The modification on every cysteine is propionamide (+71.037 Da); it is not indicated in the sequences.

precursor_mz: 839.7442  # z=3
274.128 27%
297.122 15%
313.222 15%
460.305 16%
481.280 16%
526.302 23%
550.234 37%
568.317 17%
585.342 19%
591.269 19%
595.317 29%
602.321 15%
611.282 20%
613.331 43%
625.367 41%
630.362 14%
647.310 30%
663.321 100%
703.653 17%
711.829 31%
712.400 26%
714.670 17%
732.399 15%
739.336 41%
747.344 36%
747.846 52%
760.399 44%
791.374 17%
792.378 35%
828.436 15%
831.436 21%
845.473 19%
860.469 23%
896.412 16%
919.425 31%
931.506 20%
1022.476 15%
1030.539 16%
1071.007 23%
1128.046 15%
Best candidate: MAAEFIQQFNNQAFSVGQQLVF - 60% or something unlisted - 40%
Neutral mass: 2516.211 Da
Annotated peaks:
550.234	b5
663.321	b6
791.374	b7
919.425	b8

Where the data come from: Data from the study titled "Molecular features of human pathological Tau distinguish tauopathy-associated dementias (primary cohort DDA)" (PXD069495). The sample originates from Homo sapiens. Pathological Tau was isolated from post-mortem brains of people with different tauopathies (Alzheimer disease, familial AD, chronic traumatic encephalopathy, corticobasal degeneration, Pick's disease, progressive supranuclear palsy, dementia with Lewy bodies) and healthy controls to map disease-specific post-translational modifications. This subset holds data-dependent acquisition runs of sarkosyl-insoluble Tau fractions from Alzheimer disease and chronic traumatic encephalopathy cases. Recorded for this sample: material: cerebral cortex; clinical group: chronic traumatic encephalopathy; extract: sarkosyl-insoluble fraction. The peptides come from proteins digested with trypsin. Instrument of acquisition: timsTOF Pro.